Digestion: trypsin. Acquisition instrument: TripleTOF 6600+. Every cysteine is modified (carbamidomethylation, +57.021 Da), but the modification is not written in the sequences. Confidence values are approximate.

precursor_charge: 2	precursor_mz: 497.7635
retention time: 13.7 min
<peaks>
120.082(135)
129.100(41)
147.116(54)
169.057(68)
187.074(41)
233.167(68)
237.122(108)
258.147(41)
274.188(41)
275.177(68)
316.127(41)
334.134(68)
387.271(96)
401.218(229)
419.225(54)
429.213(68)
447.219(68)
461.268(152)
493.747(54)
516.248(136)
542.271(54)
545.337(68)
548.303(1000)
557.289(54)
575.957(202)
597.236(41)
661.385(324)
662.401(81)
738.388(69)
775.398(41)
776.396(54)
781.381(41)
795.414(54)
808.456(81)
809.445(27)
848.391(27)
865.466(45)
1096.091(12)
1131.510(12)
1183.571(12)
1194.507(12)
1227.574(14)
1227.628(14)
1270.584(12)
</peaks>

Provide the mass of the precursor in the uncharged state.
M = (m/z − 1.00728) × 2 = 993.512 Da.

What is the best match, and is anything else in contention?
* EGFISSVQK [99%]

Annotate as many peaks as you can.
275.177 = y(2); 461.268 = y(4); 548.303 = y(5); 661.385 = y(6); 808.456 = y(7); 865.466 = y(8); 187.074 = b(2); 334.134 = b(3); 447.219 = b(4); 129.100 = y(1)-H2O; 258.147 = y(2)-NH3; 316.127 = b(3)-H2O; 429.213 = b(4)-H2O; 516.248 = b(5)-H2O; 419.225 = a(4); 120.082 = imm(F)

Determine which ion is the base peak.
Assignment for m/z 548.303: y(5), i.e. the last 5 residues (SSVQK), charge 1+.

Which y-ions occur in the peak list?
y2, y4, y5, y6, y7 and y8.

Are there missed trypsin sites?
No missed cleavages.

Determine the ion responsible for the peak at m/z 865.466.
The annotation at m/z 865.466 is y(8), which stands for the last 8 residues (GFISSVQK), charge 1+.